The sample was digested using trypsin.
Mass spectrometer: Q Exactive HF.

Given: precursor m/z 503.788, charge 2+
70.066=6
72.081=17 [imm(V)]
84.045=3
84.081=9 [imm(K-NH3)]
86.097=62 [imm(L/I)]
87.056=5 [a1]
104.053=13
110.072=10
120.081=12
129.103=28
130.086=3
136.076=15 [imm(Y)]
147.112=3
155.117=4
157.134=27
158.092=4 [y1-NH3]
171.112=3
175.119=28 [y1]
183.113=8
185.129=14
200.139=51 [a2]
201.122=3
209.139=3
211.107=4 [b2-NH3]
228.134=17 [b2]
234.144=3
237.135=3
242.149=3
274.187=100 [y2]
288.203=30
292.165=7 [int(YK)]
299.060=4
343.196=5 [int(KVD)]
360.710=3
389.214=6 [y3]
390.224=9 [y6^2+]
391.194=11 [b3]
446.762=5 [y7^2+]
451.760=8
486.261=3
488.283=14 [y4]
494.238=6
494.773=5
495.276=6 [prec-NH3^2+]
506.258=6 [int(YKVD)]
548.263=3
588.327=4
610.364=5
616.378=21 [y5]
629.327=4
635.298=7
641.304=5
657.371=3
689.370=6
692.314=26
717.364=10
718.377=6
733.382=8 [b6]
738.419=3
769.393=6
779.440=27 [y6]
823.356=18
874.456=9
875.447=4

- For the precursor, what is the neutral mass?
  (m/z − 1.00728) × 2 = 1005.561 Da.

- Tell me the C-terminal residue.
  R, arginine.

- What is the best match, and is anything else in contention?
  NLYKVDVR
Match confidence: 99%

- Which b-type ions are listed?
  b2, b3 and b6.

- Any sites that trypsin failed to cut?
  Count: 1. Location: after K4.